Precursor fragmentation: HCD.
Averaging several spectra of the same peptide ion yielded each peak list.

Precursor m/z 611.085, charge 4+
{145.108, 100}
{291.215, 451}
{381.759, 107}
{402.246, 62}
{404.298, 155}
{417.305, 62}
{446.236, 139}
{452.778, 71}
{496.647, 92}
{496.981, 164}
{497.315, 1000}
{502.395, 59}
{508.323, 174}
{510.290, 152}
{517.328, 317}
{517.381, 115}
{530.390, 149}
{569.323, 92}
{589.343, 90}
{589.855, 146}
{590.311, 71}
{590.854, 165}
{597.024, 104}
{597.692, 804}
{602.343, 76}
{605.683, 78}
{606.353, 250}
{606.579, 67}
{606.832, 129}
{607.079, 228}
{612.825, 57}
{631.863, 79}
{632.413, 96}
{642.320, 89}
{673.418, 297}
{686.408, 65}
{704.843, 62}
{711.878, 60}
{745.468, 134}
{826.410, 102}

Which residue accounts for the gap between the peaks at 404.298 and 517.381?
For a gap of 113.083, the match is leucine or isoleucine (L/I), with residue mass 113.084.

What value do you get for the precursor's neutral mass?
Computed: 2440.311 Da. Method: (m/z − 1.00728) × 4.

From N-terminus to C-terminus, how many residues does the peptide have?
Its length is 15 residues.

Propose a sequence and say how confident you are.
(+144.10)-K(+144.10)IPYNDC(+57.02)NDEK(+144.10)DIIK(+144.10)
Confidence in the match: 99%

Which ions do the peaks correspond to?
  291.215 y1
  404.298 y2
  517.381 y3
  632.413 y4
  517.328 y6²⁺
  631.863 y8²⁺
  711.878 y9²⁺
  826.410 y11²⁺
  417.305 b1
  530.390 b2
  452.778 b5²⁺
  510.290 b6²⁺
  590.311 b7²⁺
  704.843 b9²⁺
  642.320 b12³⁺
  508.323 y6-H2O²⁺
  502.395 a2
  606.579 precursor-H2O⁴⁺
  606.832 precursor-NH3⁴⁺
  145.108 intact tag
  607.079 precursor-NH3⁴⁺+i

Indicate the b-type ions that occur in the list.
b1, b2, b5, b6, b7, b9 and b12.

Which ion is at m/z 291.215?
m/z 291.215 is due to y1, that is, the last residue (K), charge 1+.